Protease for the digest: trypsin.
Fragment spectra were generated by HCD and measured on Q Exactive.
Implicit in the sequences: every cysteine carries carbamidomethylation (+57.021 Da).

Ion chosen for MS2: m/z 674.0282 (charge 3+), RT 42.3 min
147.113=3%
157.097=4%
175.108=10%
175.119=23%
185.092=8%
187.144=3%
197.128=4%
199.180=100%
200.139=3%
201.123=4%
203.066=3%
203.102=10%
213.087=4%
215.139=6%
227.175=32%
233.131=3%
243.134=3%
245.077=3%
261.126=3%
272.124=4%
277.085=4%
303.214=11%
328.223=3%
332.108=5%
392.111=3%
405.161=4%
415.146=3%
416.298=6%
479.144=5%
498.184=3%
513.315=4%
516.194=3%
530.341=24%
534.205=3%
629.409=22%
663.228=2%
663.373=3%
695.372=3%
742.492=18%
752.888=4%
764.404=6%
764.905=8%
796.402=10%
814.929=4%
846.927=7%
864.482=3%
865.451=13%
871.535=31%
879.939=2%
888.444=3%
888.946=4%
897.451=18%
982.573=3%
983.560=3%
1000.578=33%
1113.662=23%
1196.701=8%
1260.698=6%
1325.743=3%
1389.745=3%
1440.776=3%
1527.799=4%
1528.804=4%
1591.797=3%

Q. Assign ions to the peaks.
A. 199.180 is a2, 1000.578 is y8, 227.175 is b2, 871.535 is y7, 530.341 is y4, 175.119 is y1, 1113.662 is y9, 629.409 is y5, 742.492 is y6, 897.451 is y15(2+), 865.451 is y15-CH4SO(2+), 303.214 is y2, 796.402 is y13(2+), 203.102 is internal TT, 175.108 is internal TT-CO, 1196.701 is y10-CH4SO, 185.092 is internal TT-H2O, 764.905 is y13-CH4SO(2+) 13C, 846.927 is y14(2+), 416.298 is y3, 764.404 is y13-CH4SO(2+), 1260.698 is y10, 215.139 is internal IT, 479.144 is internal SDEM(ox), 332.108 is internal SDE, 513.315 is y4-NH3, 888.946 is y15-H2O(2+) 13C, 277.085 is internal EM(ox), 814.929 is y14-CH4SO(2+), 1528.804 is y13-CH4SO 13C, 405.161 is internal TTSD, 1527.799 is y13-CH4SO, 752.888 is y12(2+), 197.128 is internal IT-H2O, 392.111 is internal DEM(ox), 695.372 is y11(2+), 328.223 is b3, 187.144 is internal IT-CO, 983.560 is y8-NH3, 1591.797 is y13, 243.134 is internal LQ(deam), 261.126 is internal M(ox)L, 888.444 is y15-H2O(2+), 982.573 is y8-H2O, 245.077 is internal DE, 200.139 is y3-NH3(2+), 1440.776 is y12-CH4SO, 663.373 is y11-CH4SO(2+), 203.066 is internal SD, 233.131 is internal M(ox)L-CO, 1325.743 is y11-CH4SO, 1389.745 is y11

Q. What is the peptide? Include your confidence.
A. IITTSDEM(ox)LQ(deam)ELVNLKR
Est. probability: 90%
Other candidates: IITTSDEM(ox)LQ(deam)ELVNIKR [10%]

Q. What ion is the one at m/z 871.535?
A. mz=871.535; ion=y7; description=the last 7 residues (ELVNLKR), charge 1+

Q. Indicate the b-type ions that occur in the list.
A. b2 and b3.

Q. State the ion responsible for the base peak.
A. At m/z 199.180: a2, corresponding to the first 2 residues (II), charge 1+, minus CO.

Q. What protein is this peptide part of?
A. Flagellar hook protein FlgE (Cthe_0474, A3DCN3, Acetivibrio thermocellus), residues 424 to 440 (other genes whose proteins hold it: 2).